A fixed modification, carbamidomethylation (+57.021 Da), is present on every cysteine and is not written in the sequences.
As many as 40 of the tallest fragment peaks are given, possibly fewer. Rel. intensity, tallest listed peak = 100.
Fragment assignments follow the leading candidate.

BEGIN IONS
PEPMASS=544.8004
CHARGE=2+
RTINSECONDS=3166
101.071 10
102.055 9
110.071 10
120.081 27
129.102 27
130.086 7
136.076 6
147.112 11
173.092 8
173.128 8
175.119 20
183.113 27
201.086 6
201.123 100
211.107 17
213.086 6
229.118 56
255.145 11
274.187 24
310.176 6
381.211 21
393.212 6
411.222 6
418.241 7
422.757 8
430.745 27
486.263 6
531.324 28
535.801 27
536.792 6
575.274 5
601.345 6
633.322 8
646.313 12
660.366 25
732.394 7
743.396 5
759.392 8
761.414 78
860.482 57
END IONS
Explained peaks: y_1 +K (147.112); y_3 +RD (418.241); y_4 +I (531.324); y_5 +E (660.366); y_6 +T (761.414); y_6^2 (381.211); y_7 +V (860.482); y_7^2 (430.745); b_2 +EV (229.118); y_1-H2O (129.102); y_1-NH3 (130.086); b_2-H2O (211.107); b_3-H2O (310.176); b_4-H2O (411.222); a_1 (102.055); a_2 (201.123)
Match: EVVTEIRDK (99%)
Precursor error: -1.0 ppm; Protein match: RNA-binding protein NOB1 (NOB1, Q9ULX3); Precursor neutral mass: 1087.586 Da; Residues the ladder does not order: E1-V2, R7-D8

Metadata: Species: Homo sapiens. Recorded for this sample: strain: primary erythroid progenitor (CFU-E) cells; material: whole cell lysate; clinical group: healthy donor; treatment: unstimulated, growth factor deprived; method: label-free LC-MS/MS, Q Exactive. Enzymatic digestion was performed using trypsin. The technique used to fragment the peptides was HCD.